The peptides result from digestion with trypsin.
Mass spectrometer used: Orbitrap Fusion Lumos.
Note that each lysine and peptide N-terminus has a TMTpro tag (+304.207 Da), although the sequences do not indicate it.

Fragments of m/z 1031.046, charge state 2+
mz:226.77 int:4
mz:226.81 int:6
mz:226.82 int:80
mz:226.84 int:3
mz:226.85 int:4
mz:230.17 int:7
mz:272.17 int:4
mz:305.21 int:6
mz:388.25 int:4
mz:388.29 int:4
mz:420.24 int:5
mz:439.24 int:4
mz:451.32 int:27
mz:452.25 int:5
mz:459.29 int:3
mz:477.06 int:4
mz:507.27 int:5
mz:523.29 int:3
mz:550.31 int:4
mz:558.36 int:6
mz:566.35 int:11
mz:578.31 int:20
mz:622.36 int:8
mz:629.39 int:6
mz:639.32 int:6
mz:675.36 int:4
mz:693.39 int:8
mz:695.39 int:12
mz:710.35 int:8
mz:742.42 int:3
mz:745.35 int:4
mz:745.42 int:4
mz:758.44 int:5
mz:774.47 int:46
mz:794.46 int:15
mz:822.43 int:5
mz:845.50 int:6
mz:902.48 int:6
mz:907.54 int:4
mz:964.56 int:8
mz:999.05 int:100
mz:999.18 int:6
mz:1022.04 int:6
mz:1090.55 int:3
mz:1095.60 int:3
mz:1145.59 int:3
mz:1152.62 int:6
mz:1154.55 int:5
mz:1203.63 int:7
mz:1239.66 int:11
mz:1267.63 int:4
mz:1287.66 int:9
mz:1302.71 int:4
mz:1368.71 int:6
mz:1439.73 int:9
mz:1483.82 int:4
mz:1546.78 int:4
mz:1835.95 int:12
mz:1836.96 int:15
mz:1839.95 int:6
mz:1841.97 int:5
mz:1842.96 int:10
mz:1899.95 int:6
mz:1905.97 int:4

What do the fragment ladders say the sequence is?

The neutral mass calculated from the precursor m/z 1031.046 and charge 2+ is 2060.077 Da.

We read the y series from the C-terminus, starting from water plus a proton (19.018):
y1 451.32: +432.30 = K(+304.21)
y2 566.35: +115.03 = D
y3 695.39: +129.04 = E
y4 794.46: +99.07 = V
y5 907.54: +113.08 = L/I
y6 964.56: +57.02 = G
y7 1095.60: +131.04 = M
y8 1152.62: +57.02 = G
y9 1239.66: +87.04 = S
y11 1439.73: +200.07 = a gap that fits A + E, or C + P (order open)
Remainder from the last y ion to MH+: 621.35 = residues not identified by this step

With a proton (1.007) as the starting point, the b ladder from the N-terminus reads:
b1 452.25: +451.24 = M(+15.99) with the terminal +304.21
b2 523.29: +71.04 = A
b3 622.36: +99.07 = V
b4 693.39: +71.03 = A
b5 822.43: +129.04 = E
b? 1154.55: +332.12 = residues not identified by this step
b? 1267.63: +113.08 = L/I

The matched peptide is M(ox)AVAESGMGIVEDK, calculated mass 2060.078 Da. Caveat: nothing in these steps tells L from I.

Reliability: 0.99
What each peak is: 305.21 = intact tag, 451.32 = y1, 452.25 = b1, 459.29 = b2-CH4SO, 523.29 = b2, 566.35 = y2, 622.36 = b3, 629.39 = b4-CH4SO, 693.39 = b4, 695.39 = y3, 758.44 = b5-CH4SO, 794.46 = y4, 822.43 = b5, 902.48 = b7-CH4SO, 907.54 = y5, 964.56 = y6, 999.05 = prec-CH4SO^2, 1022.04 = prec-H2O^2, 1090.55 = b9-CH4SO, 1095.60 = y7, 1152.62 = y8, 1154.55 = b9, 1203.63 = b10-CH4SO, 1239.66 = y9, 1267.63 = b10, 1439.73 = y11, 1546.78 = b13-CH4SO